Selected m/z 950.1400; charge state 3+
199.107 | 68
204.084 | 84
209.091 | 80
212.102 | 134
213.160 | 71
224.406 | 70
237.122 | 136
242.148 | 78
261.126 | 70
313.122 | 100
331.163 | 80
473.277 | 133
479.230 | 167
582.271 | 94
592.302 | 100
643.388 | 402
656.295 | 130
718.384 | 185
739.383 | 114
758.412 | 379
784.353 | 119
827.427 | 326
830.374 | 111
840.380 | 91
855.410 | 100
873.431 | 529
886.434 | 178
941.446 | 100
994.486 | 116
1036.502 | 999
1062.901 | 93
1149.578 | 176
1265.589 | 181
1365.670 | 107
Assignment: VTELQQQPLC[Carbamidomethyl]TSVNTIYDN[Deamidated]AVQGLR
Assignment confidence: 90%
Close rivals: none in contention
Modifications: carbamidomethylation on C10 and deamidation on N19 | Calculated monoisotopic mass: 2847.4073 Da | Intensity explained: 51% | Bond coverage: 7 of 24 | Protein: Leucine-rich repeat-containing protein 59 (LRRC59, Q96AG4) | Location: 268-292 | Protein's organism: Homo sapiens
Explained peaks: [(242.15, "int. LQ"), (473.28, "y4"), (643.39, "y6"), (758.41, "y7"), (827.43, "b7"), (873.43, "y8"), (1036.50, "y9"), (1149.58, "y10")]

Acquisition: The sample originates from Homo sapiens. Sample details: material: cultured cells; medium: RPMI 1640 with 10% fetal calf serum. Peptides were produced with trypsin as the protease. The data were collected using HCD fragmentation.